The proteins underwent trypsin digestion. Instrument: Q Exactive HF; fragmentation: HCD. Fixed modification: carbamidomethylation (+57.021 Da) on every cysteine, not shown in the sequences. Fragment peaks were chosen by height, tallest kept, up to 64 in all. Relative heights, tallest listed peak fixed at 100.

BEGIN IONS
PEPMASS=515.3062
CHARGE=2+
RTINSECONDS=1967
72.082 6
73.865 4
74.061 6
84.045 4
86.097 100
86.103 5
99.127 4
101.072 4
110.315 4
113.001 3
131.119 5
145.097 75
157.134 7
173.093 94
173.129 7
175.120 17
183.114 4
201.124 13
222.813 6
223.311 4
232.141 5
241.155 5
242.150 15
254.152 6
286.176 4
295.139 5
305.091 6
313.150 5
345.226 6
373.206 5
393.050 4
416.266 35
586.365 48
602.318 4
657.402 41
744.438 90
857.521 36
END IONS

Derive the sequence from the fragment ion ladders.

Charge 2+ and m/z 515.3062 put the neutral mass of the precursor at 1028.598 Da.

Reading from the C-terminal end, the y series starts at water plus a proton (19.018):
y1 175.120: +156.102 = R
y2 232.141: +57.021 = G
y3 345.226: +113.085 = L/I
y4 416.266: +71.040 = A
y6 586.365: +170.099 = a gap that could be A + V, or G + L/I
y7 657.402: +71.037 = A
y8 744.438: +87.036 = S
y9 857.521: +113.083 = L/I
From the final y ion to the whole peptide (MH+): 172.08 = a gap that could be A + T

Start at 1.007 (a proton) and follow the b series from the N-terminus:
b2 173.093: +172.086 = a gap that could be A + T
b3 286.176: +113.083 = L/I
b4 373.206: +87.030 = S

What the steps support is <172.086>LSA<170.099>ALGR; they leave the rest open. Any L could be I.

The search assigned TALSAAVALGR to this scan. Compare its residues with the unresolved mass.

Gap 172.086 -> TA (172.085)
Gap 170.099 -> AV (170.106)
The peptide's calculated mass is 1028.598 Da.

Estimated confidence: 99%
Peak identities:
- 86.10: imm(L/I)
- 173.09: b2
- 744.44: y8
- 145.10: a2
- 586.37: y6
- 657.40: y7
- 857.52: y9
- 416.27: y4
- 175.12: y1
- 242.15: int AAV
- 201.12: int LS
- 173.13: int LS-CO
- 345.23: y3
- 72.08: imm(V)
- 74.06: a1
- 232.14: y2
- 373.21: b4
- 183.11: int LS-H2O
- 286.18: b3